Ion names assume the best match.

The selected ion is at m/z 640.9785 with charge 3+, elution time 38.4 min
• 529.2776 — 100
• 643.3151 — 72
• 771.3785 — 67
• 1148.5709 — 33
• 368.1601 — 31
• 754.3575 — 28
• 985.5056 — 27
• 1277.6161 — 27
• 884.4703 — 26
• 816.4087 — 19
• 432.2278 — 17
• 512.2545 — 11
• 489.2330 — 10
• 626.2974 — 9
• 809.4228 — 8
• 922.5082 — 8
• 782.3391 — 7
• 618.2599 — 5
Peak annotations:
y4+ 432.2278
y5+ +P 529.2776
y6+ +N 643.3151
y7+ +Q 771.3785
y8+ +L 884.4703
y9+ +T 985.5056
y10+ +Y 1148.5709
y11+ +E 1277.6161
b3+ +GFY 368.1601
y5-NH3+ 512.2545
y7-NH3+ 754.3575
b5-H2O+ 626.2974
Possible identities: {"GFYYIEYTLQNPGEAR": "99%"}
Formula: C89H125N21O27 | Calculated monoisotopic mass: 1919.9054 Da | Precursor mass error: +4.3 ppm | Matched intensity: 89% | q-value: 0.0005 | Taxon: Arabidopsis thaliana | Neutral mass: 1919.914 Da | Residues whose order the peaks leave open: G1-Y3, Y4-I5, G13-R16

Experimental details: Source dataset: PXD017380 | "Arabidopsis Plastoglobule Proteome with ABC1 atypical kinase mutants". The sample analysed here came from Arabidopsis thaliana. Experimental condition: strain: Col-0; time: 2.5 weeks growth; medium: soil, 16 hour photoperiod. The peptides come from proteins digested with trypsin. Instrument for these spectra: Q Exactive.